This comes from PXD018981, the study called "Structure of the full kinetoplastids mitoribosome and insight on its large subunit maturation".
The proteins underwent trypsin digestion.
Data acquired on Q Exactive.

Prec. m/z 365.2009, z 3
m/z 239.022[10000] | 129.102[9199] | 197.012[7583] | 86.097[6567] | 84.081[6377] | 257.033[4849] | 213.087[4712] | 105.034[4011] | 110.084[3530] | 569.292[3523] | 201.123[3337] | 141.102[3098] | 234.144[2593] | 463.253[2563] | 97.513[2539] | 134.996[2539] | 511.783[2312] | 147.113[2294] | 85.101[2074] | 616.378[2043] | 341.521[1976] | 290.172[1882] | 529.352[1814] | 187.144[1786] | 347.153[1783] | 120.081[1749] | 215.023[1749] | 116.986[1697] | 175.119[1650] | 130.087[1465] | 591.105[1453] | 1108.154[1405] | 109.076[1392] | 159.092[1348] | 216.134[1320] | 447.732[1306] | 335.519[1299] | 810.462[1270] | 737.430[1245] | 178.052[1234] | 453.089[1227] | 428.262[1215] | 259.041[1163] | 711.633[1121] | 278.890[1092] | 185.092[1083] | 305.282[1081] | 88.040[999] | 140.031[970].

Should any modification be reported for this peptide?
No modification to report.

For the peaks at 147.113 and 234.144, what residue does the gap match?
A residue mass of 87.032, that of serine (S), matches the observed gap of 87.031.

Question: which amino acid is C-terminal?
The residue is lysine (K).

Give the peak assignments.
147.113: y1 +K
234.144: y2 +S
569.292: y5 +TSF
463.253: y8^2 +DLK
511.783: y9^2 +P
341.521: y9^3
129.102: y1-H2O
130.087: y1-NH3
216.134: y2-H2O
141.102: a2
84.081: Imm-K-NH3
86.097: Imm-L/I
88.040: Imm-D
120.081: Imm-F

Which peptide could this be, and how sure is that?
APDLKTSFSK (very high, 99%)